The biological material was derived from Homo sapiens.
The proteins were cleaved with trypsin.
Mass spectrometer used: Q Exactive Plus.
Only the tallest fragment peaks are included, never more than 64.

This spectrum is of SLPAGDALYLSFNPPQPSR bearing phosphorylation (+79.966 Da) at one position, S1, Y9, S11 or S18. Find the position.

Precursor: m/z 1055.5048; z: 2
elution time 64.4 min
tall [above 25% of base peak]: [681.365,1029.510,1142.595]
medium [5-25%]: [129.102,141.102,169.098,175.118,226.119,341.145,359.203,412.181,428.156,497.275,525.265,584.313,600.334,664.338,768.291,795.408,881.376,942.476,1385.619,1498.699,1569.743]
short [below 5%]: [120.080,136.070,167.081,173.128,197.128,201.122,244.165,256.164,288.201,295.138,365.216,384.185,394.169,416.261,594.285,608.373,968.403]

The assignment to Y9 agrees with b9 at 968.403, y9 at 1029.510 and y10 at 1142.595, while the assignment to S11 does not. y11 at 1385.619, y12 at 1498.699 and y13 at 1569.743 can be explained by Y9 but not by S1. Y9 fits y6 at 681.365, y9 at 1029.510 and y10 at 1142.595; the alternative, S18, fails to. The residue carrying it is Y9: SLPAGDALY[Phospho]LSFNPPQPSR.

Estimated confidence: confident, 99%
Labelled peaks: 175.118 y1, 359.203 y3, 584.313 y5, 681.365 y6, 795.408 y7, 942.476 y8, 1029.510 y9, 1142.595 y10, 1385.619 y11, 1498.699 y12, 1569.743 y13, 201.122 b2, 968.403 b9, 664.338 y6-NH3, 594.285 b7-H2O, 173.128 a2, 141.102 internal-PA-CO, 169.098 internal-PA, 226.119 internal-PQ, 341.145 internal-PAGD, 412.181 internal-PAGDA, 428.156 internal-ALY[Phospho], 525.265 internal-PAGDAL, 120.080 imm(F)